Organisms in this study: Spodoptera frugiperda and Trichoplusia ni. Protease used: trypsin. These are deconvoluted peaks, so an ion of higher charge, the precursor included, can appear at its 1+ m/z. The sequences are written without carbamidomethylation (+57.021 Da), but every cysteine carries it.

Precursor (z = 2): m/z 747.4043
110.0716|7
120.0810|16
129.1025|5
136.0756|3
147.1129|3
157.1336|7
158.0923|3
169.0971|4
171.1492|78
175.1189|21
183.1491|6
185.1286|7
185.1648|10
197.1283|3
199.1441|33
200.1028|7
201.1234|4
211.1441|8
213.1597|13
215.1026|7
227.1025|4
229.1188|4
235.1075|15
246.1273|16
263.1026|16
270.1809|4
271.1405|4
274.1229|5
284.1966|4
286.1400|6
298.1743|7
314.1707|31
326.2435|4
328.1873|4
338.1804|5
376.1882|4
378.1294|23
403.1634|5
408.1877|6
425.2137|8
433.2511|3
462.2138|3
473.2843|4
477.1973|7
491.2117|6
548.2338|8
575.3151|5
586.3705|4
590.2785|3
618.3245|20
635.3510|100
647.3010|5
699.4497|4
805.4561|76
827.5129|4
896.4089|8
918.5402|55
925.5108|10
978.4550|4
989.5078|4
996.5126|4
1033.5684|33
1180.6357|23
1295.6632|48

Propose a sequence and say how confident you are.
1) VVDFDLGIPLSYR	near certain

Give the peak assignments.
175.1189 y1+; 338.1804 y2+; 425.2137 y3+; 635.3510 y5+; 805.4561 y7+; 918.5402 y8+; 1033.5684 y9+; 1180.6357 y10+; 1295.6632 y11+; 199.1441 b2+; 314.1707 b3+; 158.0923 y1-NH3+; 408.1877 y3-NH3+; 618.3245 y5-NH3+; 171.1492 a2+; 183.1491 int IP-CO; 201.1234 int LS; 211.1441 int IP; 215.1026 int VD; 229.1188 int DL; 235.1075 int DF-CO; 263.1026 int DF; 284.1966 int LGI; 286.1400 int DLG; 298.1743 int PLS; 376.1882 int FDL; 378.1294 int DFD; 477.1973 int VDFD; 491.2117 int DFDL; 120.0810 imm(F); 136.0756 imm(Y)

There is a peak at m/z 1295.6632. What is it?
m/z: 1295.6632 | Ion: y11+ | Description: the last 11 residues (DFDLGIPLSYR), charge 1+

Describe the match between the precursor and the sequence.
The calculated m/z equals 747.4036; accordingly, the error equals +1.0 ppm.